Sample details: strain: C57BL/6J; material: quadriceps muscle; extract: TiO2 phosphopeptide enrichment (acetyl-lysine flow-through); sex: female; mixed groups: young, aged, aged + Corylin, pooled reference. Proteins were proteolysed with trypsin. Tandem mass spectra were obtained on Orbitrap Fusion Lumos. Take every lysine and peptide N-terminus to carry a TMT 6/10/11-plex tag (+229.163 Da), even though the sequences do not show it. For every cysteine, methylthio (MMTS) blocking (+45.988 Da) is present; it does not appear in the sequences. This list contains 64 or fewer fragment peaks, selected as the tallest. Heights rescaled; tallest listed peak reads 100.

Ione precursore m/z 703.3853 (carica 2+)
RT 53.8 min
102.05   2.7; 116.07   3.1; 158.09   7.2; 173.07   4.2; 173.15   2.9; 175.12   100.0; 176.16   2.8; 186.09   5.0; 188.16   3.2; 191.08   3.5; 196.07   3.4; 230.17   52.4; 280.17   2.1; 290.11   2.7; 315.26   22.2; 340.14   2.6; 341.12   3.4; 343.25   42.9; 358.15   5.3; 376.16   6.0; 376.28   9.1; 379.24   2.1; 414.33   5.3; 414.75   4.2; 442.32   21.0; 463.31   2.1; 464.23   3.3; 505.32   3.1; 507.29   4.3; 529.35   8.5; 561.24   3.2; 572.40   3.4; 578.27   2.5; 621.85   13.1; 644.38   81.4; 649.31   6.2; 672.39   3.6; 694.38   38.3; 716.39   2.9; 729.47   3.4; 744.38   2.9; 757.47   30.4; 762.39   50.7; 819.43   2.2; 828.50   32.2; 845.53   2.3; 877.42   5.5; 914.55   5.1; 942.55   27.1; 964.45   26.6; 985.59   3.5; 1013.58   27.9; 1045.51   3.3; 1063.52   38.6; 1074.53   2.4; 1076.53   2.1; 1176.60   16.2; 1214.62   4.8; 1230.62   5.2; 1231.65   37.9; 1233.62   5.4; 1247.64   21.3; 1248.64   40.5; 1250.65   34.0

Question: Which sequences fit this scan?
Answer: LVSDIANAW[+31.9898]R
Confidence: 90%

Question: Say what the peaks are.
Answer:
y1-17: 158.09
y1: 175.12
internal-AN: 186.09
intact tag: 230.17
internal-AW[+31.9898]: 290.11
a1: 315.26
b1: 343.25
y2-17: 376.16
a2: 414.33
b2: 442.32
y3: 464.23
b3: 529.35
y4-17: 561.24
y4: 578.27
b4: 644.38
y5: 649.31
precursor-18^2+: 694.38
a5: 729.47
b5: 757.47
y6: 762.39
b6: 828.50
y7: 877.42
a7: 914.55
b7: 942.55
y8: 964.45
a8: 985.59
b8: 1013.58
y9-18: 1045.51
y9: 1063.52
b9-17: 1214.62
b9: 1231.65